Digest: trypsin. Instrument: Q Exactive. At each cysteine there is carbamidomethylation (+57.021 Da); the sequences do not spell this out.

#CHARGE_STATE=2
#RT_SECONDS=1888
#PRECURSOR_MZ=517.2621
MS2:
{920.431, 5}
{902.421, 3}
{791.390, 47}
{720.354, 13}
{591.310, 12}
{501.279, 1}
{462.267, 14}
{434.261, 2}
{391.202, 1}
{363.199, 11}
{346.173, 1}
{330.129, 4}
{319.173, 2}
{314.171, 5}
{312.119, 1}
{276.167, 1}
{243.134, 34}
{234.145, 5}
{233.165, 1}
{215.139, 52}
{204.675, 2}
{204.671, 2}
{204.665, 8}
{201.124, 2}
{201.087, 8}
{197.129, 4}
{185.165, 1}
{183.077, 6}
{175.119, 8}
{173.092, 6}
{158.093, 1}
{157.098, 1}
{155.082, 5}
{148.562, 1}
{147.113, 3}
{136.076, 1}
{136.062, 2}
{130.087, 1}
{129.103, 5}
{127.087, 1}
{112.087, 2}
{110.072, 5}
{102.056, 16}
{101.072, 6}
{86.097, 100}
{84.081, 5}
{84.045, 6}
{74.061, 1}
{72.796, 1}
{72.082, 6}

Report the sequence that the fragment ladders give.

Precursor m/z 517.2621, charge 2+, neutral mass 1032.510 Da.

y fragments, read from the C-terminus, starting with one water and one proton (19.018):
y1 175.119: +156.101 = R
y2 276.167: +101.048 = T
y3 363.199: +87.032 = S
y4 462.267: +99.068 = V
y5 591.310: +129.043 = E
y6 720.354: +129.044 = E
y7 791.390: +71.036 = A
y8 920.431: +129.041 = E
Remaining mass between the last y ion and MH+: 113.09 = L/I

For the b series, read from the N-terminus and start from a proton (1.007):
b2 243.134: +242.127 = a gap consistent with E + L/I, or K + N
b3 314.171: +71.037 = A

Calculated mass 1032.509 Da; matched peptide LEAEEVSTR. These steps cannot tell L from I.

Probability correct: 99%
Fragment matches: 86.097 -> immonium L/I | 215.139 -> a2 | 791.390 -> y7 | 243.134 -> b2 | 102.056 -> immonium E | 462.267 -> y4 | 720.354 -> y6 | 591.310 -> y5 | 363.199 -> y3 | 175.119 -> y1 | 201.087 -> internal EA | 72.082 -> immonium V | 84.045 -> immonium E-H2O | 173.092 -> internal EA-CO | 183.077 -> internal EA-H2O | 920.431 -> y8 | 314.171 -> b3 | 330.129 -> internal EAE | 902.421 -> y8-H2O | 112.087 -> immonium R-NH3 | 74.061 -> immonium T | 158.093 -> y1-NH3 | 276.167 -> y2 | 346.173 -> y3-NH3 | 312.119 -> internal EAE-H2O